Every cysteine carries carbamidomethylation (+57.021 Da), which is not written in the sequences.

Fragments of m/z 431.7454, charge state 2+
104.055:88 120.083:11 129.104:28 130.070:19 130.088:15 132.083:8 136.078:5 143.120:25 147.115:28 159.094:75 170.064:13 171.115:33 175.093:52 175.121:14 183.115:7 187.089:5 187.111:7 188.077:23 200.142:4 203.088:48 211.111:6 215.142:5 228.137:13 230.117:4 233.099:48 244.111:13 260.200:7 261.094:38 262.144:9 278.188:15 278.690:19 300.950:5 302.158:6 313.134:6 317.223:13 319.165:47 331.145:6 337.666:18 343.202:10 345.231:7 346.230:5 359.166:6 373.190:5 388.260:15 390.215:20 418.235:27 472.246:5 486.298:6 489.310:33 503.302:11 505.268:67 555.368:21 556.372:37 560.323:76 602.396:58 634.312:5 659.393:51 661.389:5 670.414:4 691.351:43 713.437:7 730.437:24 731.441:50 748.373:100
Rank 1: MEITAGLK
Confidence in the match: 99%
Lower-ranked matches: none
Mods: none
Formula: C37H67N9O12S
Precursor error: +15.4 ppm
Matched intensity: 29%
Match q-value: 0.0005
Protein's organism: Carnobacterium divergens
Neutral mass: 861.476 Da
Ion assignments: immonium M 104.055, y(1)-H2O+ 129.104, y(1)-NH3+ 130.088, y(1)+ 147.115, internal TAG 230.117, a(2)+ 233.099, y(2)+ 260.200, b(2)+ 261.094, y(3)+ 317.223, internal ITAG 343.202, y(4)+ 388.260, y(5)+ 489.310, y(6)+ 602.396, y(7)+ 731.441
Likely also present: LGWSVGDK, 2+, precursor 431.23. Ions: b(2)+ 171.115, y(2)+ 262.144, y(3)+ 319.165, y(4)+ 418.235, y(5)+ 505.268, y(6)+ 691.351, y(7)+ 748.373

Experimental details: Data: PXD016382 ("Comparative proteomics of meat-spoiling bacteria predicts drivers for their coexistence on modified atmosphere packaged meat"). Recorded for this sample: material: bacterial cells; medium: meat simulation medium; time: exponential growth phase. Protein cleavage by trypsin. Measured on Q Exactive HF-X (HCD).